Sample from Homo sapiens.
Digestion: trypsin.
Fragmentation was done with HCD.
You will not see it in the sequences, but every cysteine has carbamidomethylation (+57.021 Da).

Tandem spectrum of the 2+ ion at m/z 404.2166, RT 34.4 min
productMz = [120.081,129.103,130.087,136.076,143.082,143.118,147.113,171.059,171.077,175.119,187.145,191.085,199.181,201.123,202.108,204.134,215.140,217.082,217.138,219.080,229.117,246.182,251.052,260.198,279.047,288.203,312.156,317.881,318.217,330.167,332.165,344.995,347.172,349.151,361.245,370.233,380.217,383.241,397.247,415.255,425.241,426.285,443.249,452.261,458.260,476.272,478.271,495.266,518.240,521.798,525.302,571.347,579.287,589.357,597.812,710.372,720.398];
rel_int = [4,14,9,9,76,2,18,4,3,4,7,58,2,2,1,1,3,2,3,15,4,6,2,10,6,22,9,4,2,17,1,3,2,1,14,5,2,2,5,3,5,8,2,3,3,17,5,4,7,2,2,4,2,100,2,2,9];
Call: SMLDTIK
P(correct): 0.99
Also possible: none close
Modified residues: none
Formula: C34H62N8O12S
Calculated mass: 806.4208 Da
Mass error: -2.7 ppm
Intensity explained: 60%
Bond coverage: 6 of 6
Identified fragments: y1-H2O 129.103; y1-NH3 130.087; y1 147.113; int. TI-CO 187.145; a2 191.085; int. LD-CO 201.123; int. TI 215.140; int. DT 217.082; b2 219.080; int. LD 229.117; y2 260.198; int. LDT-H2O 312.156; int. LDT 330.167; b3 332.165; y3 361.245; int. LDTI 443.249; y4-H2O 458.260; y4 476.272; y5-H2O 571.347; y5 589.357; y6 720.398